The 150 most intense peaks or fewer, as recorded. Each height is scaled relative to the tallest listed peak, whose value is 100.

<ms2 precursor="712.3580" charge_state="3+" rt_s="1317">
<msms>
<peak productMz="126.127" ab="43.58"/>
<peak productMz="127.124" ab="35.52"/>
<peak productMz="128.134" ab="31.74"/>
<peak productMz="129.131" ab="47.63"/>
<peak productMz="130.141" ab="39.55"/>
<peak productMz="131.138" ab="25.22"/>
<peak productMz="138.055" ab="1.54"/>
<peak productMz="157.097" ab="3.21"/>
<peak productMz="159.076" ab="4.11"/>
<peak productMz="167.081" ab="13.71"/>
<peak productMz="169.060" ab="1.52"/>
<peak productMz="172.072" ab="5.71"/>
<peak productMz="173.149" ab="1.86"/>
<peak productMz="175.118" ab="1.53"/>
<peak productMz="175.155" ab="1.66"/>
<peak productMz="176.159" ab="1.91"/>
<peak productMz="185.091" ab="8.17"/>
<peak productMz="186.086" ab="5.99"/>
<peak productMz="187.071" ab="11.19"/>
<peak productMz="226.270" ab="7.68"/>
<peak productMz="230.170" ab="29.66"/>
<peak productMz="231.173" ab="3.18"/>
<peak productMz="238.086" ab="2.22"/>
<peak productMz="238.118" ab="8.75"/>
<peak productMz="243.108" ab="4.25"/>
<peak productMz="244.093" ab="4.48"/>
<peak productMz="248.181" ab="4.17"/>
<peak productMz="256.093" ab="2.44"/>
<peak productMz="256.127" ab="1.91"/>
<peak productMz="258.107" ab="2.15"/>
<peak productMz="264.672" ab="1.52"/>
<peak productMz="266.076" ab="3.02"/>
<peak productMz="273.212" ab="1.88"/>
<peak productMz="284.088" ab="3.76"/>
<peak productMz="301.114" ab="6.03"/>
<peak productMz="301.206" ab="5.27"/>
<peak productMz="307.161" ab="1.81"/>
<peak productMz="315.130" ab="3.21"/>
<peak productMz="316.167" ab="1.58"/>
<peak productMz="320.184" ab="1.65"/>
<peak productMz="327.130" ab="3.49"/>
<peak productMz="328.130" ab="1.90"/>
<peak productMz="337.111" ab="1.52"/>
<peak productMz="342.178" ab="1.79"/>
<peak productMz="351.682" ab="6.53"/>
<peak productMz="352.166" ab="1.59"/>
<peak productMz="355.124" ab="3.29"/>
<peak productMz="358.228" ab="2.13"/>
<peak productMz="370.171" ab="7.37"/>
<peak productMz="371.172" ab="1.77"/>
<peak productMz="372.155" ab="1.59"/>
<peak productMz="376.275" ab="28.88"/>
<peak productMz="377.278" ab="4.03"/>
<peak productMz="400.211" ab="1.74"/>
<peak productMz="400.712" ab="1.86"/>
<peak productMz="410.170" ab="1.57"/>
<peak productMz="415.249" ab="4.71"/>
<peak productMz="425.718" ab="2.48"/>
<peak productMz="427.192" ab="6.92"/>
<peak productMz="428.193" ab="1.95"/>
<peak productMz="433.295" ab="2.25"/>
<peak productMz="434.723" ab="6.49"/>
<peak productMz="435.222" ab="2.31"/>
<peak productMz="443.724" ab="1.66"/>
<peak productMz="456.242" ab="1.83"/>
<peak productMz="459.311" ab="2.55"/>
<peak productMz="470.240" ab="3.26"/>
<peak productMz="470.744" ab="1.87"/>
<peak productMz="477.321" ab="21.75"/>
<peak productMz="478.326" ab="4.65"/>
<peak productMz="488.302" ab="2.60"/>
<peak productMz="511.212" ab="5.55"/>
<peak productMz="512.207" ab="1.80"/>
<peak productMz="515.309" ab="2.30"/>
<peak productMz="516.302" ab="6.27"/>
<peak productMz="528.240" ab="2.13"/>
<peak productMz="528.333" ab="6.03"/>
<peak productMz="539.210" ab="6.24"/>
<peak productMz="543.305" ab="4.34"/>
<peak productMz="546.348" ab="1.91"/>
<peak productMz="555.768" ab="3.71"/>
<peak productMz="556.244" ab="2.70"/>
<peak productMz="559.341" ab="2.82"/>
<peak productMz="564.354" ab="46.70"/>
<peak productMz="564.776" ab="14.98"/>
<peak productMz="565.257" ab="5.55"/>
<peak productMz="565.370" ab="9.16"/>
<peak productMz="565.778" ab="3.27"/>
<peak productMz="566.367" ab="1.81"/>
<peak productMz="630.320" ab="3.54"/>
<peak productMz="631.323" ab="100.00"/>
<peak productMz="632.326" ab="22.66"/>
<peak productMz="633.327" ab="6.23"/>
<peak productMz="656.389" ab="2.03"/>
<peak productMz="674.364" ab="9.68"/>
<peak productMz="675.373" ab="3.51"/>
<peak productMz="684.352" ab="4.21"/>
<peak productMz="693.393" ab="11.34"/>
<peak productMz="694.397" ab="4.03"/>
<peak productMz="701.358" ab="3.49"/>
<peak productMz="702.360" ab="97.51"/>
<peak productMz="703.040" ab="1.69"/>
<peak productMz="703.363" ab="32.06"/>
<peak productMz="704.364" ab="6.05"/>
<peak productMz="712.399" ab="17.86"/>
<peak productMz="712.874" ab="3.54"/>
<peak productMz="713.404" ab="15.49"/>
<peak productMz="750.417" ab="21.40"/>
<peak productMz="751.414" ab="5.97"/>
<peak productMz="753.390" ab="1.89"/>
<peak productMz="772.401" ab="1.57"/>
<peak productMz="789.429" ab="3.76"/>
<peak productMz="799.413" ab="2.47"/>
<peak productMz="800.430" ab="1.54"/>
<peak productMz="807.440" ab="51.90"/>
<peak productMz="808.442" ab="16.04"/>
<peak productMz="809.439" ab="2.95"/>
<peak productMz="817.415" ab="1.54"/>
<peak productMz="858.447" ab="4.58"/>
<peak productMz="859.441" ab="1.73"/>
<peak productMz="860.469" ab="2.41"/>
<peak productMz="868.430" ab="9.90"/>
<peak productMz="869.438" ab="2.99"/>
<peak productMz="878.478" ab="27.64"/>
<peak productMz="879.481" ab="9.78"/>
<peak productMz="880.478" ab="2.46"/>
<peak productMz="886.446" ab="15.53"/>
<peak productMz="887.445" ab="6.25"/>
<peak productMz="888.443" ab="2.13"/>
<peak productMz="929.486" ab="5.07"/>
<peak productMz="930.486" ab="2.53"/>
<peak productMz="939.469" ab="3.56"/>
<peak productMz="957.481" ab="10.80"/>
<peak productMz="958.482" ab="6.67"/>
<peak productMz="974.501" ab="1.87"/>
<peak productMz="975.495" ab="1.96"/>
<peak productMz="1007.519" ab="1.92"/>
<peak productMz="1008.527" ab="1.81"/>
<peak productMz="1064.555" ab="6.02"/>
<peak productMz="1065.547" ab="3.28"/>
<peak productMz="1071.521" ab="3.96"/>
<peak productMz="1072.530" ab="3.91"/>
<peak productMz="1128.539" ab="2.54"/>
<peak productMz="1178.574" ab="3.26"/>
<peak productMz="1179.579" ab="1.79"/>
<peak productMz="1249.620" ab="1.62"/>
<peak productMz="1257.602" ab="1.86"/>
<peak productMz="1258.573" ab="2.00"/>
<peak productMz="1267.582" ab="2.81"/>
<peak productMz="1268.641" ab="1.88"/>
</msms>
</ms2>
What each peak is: b5 (631.323); b6 (702.360); y6 (807.440); reporter ion (129.131); y3 (564.354); reporter ion (126.127); reporter ion (130.141); reporter ion (127.124); b6 13C (703.363); reporter ion (128.134); whole tag (230.170); y1 (376.275); y7 (878.478); reporter ion (131.138); b5 13C (632.326); y2 (477.321); y5 (750.417); y6 13C (808.442); b8 (886.446); internal PS-H2O (167.081); y4 (693.393); internal DA (187.071); b9 (957.481); b8-H2O (868.430); y7 13C (879.481); a6 (674.364); internal APS-H2O (238.118); internal PS (185.091); internal PSAN (370.171); internal PSANG (427.192); b9 13C (958.482); b4 (516.302); b8 13C (887.445); b5 13C2 (633.327); b6 13C2 (704.364); internal NGE (301.114); internal AN (186.086); y5 13C (751.414); internal NG (172.072); b1 (301.206); a9 (929.486); b3 (415.249); y2 13C (478.326); a8 (858.447); internal GGE (244.093); internal ANG (243.108); b6-H2O (684.352); internal GT (159.076); y1 13C (377.278); y4 13C (694.397); b10 (1071.521); b10 13C (1072.530); y6-H2O (789.429); b9-H2O (939.469); a6 13C (675.373); y10 (1178.574); internal PS-CO (157.097); internal GEAG (315.130); whole tag 13C (231.173); b8-H2O 13C (869.438); y6 13C2 (809.439); a4 (488.302); y2-H2O (459.311); b11 (1128.539); a9 13C (930.486); b7 (799.413); y7 13C2 (880.478); y7-H2O (860.469); internal GEA (258.107); b8 13C2 (888.443); b2 (358.228); internal PSANG 13C (428.193); y8 (1007.519); y3-H2O (546.348); internal APS (256.127); a1 (273.212); y8 13C (1008.527); y10 13C (1179.579); internal PSAN 13C (371.172); y11 (1249.620)
Ranked matches:
1) [+229.1629]-AGGTDAPSANGEAGGESTK[+229.1629] (0.99)
Chemical formula: C81[13C]8H145N23[15N]2O35
Precursor error: -1.0 ppm
Bonds covered: 18 of 18
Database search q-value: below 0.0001

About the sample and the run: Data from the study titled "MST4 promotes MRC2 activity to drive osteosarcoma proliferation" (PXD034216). The sample analysed here came from Homo sapiens. Recorded for this sample: strain: SaOS-2; material: osteosarcoma cells; tmt mix: MST4 overexpression and empty vector control, three replicates each. Digestion: trypsin. Instrument: Orbitrap Fusion, HCD.